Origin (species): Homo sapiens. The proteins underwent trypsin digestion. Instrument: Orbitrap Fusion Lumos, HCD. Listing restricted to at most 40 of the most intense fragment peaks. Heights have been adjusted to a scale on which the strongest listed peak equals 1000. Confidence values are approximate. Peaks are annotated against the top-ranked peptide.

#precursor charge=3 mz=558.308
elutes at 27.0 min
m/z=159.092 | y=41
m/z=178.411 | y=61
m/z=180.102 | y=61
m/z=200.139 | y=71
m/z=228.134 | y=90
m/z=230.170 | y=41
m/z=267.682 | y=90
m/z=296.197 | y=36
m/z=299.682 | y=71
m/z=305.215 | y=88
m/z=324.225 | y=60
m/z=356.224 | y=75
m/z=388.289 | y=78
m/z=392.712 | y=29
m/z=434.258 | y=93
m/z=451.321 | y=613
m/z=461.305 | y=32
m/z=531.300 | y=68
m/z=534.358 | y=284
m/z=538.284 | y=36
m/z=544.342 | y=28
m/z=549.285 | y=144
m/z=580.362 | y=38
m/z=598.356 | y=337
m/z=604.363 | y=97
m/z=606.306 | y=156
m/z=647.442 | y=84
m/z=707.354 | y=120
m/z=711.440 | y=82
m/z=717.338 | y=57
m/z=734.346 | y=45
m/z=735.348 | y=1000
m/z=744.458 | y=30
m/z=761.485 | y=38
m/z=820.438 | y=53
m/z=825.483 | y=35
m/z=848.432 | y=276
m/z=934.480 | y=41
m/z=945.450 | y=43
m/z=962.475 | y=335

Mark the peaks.
* 200.14 = internal-LN-CO
* 228.13 = internal-LN
* 267.68 = y2-CH4SO++
* 299.68 = y2++
* 305.22 = cleaved tag
* 324.23 = y3-CH4SO++
* 356.22 = y3++
* 434.26 = b1
* 451.32 = y1
* 534.36 = y2-CH4SO
* 549.29 = b2
* 598.36 = y2
* 606.31 = b3
* 647.44 = y3-CH4SO
* 707.35 = a4
* 711.44 = y3
* 717.34 = b4-H2O
* 735.35 = b4
* 761.49 = y4-CH4SO
* 820.44 = a5
* 825.48 = y4
* 848.43 = b5
* 934.48 = a6
* 945.45 = b6-NH3
* 962.48 = b6

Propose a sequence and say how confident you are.
(+304.21)-EDGELNLM(+15.99)K(+304.21)
Confidence: firm
Alternative assignments: none

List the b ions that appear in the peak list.
b1, b2, b3, b4, b5 and b6.

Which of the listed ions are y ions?
y1, y2, y3 and y4.

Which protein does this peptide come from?
FACT complex subunit SPT16 (SUPT16H, Q9Y5B9), residues 176 to 184.

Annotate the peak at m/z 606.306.
For m/z 606.306, the assignment is b3: the first 3 residues (EDG), charge 1+.